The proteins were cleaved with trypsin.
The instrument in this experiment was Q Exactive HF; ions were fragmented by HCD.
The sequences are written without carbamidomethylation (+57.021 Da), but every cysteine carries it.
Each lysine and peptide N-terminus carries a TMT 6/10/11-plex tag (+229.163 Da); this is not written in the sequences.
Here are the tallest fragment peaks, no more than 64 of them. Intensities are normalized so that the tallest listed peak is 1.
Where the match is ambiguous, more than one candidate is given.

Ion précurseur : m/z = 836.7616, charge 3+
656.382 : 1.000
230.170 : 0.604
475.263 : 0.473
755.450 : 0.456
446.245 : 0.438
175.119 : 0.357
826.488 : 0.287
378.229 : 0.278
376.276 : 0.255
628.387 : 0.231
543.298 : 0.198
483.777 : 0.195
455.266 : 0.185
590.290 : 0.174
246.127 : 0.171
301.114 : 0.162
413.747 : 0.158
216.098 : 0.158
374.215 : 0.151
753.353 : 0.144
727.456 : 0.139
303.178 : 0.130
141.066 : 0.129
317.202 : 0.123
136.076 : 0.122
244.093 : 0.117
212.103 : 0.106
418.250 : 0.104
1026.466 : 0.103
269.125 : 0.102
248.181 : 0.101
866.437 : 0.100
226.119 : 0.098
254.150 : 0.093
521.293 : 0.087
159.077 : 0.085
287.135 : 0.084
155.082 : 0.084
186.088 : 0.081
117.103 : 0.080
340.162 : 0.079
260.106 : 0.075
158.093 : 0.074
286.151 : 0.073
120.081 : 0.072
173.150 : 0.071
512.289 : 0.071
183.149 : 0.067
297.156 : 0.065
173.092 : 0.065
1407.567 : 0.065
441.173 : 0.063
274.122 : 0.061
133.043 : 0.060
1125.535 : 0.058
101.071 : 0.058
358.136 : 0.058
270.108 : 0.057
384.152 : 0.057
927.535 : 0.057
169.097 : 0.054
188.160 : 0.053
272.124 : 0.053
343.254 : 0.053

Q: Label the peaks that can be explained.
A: y1 +R 175.12 | y2 +Q 303.18 | y3 +A 374.22 | y4 +T 475.26 | y5 +D 590.29 | y6 +Y 753.35 | y7 +L 866.44 | y8 +C 1026.47 | y9 +V 1125.54 | b1 +S 317.20 | b2 +E 446.25 | b3 +P 543.30 | b4 +L 656.38 | b5 +V 755.45 | b6 +A 826.49 | b7 +T 927.54 | y1-NH3 158.09 | y2-NH3 286.15 | y5-NH3^2+ 287.14 | a2 418.25 | a4 628.39 | a5 727.46 | int(TG-H2O) 141.07 | int(AT-H2O) 155.08 | int(TG) 159.08 | int(AT) 173.09 | int(GGA) 186.09 | int(TGG) 216.10 | int(GAD) 244.09 | int(CL-CO) 246.13 | int(VC) 260.11 | int(DGV) 272.12 | int(CL) 274.12 | int(GGAD) 301.11 | Imm-Q 101.07 | Imm-C(cam) 133.04 | Imm-Y 136.08 | whole tag 230.17

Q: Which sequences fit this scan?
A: SEPLVATGGADGVVCLYDTAQR
Est. probability: 99%
Competing matches: none found

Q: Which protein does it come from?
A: Pre-mRNA-processing factor 19 (EHUX00137_LOCUS10951, A0A7S3RZ55), residues 63 to 84; it is shared, with other genes numbering 1.

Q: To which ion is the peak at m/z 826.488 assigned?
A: At m/z 826.488: b6, corresponding to the first 6 residues (SEPLVA), charge 1+.